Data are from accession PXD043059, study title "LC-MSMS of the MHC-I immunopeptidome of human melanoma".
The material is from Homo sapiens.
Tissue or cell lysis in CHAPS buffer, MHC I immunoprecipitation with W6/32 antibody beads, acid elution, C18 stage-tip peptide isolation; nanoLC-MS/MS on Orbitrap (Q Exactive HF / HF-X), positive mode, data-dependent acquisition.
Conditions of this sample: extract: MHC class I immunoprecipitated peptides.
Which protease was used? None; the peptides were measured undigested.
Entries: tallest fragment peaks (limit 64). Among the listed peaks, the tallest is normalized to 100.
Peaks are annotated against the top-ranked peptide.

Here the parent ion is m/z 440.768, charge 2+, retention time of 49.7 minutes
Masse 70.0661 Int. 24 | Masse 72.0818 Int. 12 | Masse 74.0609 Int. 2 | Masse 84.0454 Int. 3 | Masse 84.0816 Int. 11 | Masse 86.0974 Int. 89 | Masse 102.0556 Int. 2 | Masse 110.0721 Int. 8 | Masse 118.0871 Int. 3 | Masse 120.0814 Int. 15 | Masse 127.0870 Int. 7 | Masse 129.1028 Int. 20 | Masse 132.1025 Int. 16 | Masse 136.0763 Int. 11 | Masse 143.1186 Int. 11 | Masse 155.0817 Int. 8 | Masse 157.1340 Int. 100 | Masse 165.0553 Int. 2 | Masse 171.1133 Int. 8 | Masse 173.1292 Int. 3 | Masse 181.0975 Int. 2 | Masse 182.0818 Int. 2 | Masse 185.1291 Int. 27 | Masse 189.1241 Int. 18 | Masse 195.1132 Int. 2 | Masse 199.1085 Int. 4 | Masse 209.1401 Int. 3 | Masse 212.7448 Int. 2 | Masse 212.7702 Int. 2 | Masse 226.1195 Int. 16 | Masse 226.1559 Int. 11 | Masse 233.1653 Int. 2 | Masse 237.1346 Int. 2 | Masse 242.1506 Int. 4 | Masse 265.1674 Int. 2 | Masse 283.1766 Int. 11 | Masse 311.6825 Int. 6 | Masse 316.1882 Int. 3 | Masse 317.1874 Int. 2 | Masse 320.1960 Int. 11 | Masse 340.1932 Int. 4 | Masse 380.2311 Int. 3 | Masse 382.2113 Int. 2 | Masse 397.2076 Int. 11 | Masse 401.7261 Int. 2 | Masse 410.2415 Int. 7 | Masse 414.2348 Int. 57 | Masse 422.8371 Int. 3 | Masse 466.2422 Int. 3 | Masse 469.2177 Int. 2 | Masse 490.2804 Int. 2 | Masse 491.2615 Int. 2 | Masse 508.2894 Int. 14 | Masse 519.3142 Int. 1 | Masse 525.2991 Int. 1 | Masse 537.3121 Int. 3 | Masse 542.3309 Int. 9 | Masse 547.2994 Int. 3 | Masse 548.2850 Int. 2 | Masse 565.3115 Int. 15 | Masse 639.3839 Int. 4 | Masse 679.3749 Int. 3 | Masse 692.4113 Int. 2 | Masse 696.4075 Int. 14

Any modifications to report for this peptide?
No, nothing to report.

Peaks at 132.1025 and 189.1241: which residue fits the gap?
A residue mass of 57.0215, that of glycine (G), matches the observed gap of 57.0216.

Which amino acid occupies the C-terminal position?
Leucine or isoleucine, written L/I.

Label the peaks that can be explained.
* 70.0661 = imm P
* 84.0454 = imm Q-NH3
* 84.0816 = imm K-NH3
* 86.0974 = imm L/I
* 127.0870 = internal GP-CO
* 132.1025 = y1
* 155.0817 = internal GP
* 157.1340 = a2
* 171.1133 = y2-H2O
* 185.1291 = b2
* 189.1241 = y2
* 226.1195 = internal PQ
* 226.1559 = internal PK
* 242.1506 = b3
* 283.1766 = internal GPK
* 311.6825 = y6-NH3++
* 320.1960 = y6++
* 340.1932 = y7-NH3++
* 380.2311 = internal GPKP
* 397.2076 = y4-NH3
* 414.2348 = y4
* 508.2894 = internal PKPQG
* 542.3309 = y5
* 639.3839 = y6
* 679.3749 = y7-NH3
* 692.4113 = b7
* 696.4075 = y7

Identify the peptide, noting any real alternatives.
ALGPKPQGL (prob. 0.99)

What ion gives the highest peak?
The identity of the m/z 157.1340 peak is a2: the first 2 residues (AL), charge 1+, minus CO.

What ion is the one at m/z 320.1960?
That's y6++ at m/z 320.1960, in other words the last 6 residues (PKPQGL), charge 2+.

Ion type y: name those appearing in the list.
y1, y2, y4, y5, y6 and y7.